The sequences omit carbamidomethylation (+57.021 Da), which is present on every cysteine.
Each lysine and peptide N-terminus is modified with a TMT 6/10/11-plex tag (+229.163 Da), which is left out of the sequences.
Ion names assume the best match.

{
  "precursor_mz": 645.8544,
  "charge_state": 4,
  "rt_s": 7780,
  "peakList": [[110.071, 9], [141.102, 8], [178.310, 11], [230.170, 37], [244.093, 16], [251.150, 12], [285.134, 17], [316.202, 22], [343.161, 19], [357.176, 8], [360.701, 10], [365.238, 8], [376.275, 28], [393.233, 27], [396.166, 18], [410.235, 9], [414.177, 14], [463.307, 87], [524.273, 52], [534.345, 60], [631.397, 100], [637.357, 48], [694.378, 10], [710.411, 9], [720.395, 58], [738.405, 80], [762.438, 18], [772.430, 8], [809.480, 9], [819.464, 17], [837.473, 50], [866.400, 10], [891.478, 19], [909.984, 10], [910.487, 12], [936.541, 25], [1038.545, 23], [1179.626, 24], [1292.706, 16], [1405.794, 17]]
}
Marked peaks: 376.275 (y1 +K), 463.307 (y2 +S), 534.345 (y3 +A), 631.397 (y4 +P), 316.202 (y4^2), 762.438 (y5 +M), 891.478 (y6 +E), 1038.545 (y7 +F), 393.233 (b1 +Y), 524.273 (b2 +M), 637.357 (b3 +L), 738.405 (b4 +T), 837.473 (b5 +V), 936.541 (b6 +V), 1179.626 (b8 +QD), 1292.706 (b9 +I), 1405.794 (b10 +L), 909.984 (b13^2 +HFE), 720.395 (b4-H2O), 819.464 (b5-H2O), 365.238 (a1), 710.411 (a4), 809.480 (a5), 244.093 (internal QD), 251.150 (internal LH), 285.134 (internal HF), 343.161 (internal VQD), 357.176 (internal QDI), 396.166 (internal HFE-H2O), 414.177 (internal HFE), 110.071 (Imm-H), 230.170 (whole tag), 910.487 (b13^2 iso1)
Ranked matches:
  YMLTVVQDILHFEMPASK - confident
Mods: only the fixed ones; Chemical formula: C113[13C]8H192N24[15N]2O31S2; Backbone bonds with an ion: 16 of 17; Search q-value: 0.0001; From protein: Microsomal triglyceride transfer protein large subunit (Mttp, O08601); Protein positions: 573-590; Measured neutral mass: 2579.388 Da; Residues the ladder does not order: Q7-D8

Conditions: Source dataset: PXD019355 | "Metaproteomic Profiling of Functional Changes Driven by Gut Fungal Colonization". The sample comes from Mus musculus. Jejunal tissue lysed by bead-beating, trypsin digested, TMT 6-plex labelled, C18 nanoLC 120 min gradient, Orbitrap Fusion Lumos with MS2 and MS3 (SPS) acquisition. Sample conditions: material: jejunal tissue. Cleaved with trypsin. These are HCD spectra acquired on Orbitrap Fusion Lumos.